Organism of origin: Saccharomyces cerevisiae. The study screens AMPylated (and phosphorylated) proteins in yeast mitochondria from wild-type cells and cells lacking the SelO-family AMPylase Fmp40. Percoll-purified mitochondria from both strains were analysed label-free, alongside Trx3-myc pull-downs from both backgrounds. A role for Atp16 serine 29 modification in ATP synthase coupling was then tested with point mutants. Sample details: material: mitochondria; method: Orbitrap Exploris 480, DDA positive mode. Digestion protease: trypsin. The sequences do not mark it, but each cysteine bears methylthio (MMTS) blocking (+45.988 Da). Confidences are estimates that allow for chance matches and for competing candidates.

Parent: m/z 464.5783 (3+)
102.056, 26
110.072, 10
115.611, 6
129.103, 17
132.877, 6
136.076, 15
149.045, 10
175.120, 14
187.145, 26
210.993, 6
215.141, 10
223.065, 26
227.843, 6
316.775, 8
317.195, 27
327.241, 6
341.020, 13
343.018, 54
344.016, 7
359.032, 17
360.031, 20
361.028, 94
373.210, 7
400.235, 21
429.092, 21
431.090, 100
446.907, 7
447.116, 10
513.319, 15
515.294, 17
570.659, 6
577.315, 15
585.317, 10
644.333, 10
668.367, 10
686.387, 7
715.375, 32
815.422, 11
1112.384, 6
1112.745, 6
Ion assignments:
317.195 y3
102.056 immonium E
400.235 y4-CH4SO
577.315 y5
513.319 y5-CH4SO
175.120 y1
815.422 b7
668.367 b6-H2O
327.241 b3
Match: KVVEETELM(ox)AAR (prob. 90%)
PTMs: oxidation on M9
Error: +0.3 ppm
Share of listed intensity explained: 20%
Backbone bonds with an ion: 4 of 11
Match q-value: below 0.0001
Source protein: Small ribosomal subunit protein mS23 (RSM25, P40496)
Residues: 223-234
Protein's organism: Saccharomyces cerevisiae
Neutral mass: 1390.713 Da
Stretches of unproven order: K1-V3, E4-E7, L8-M9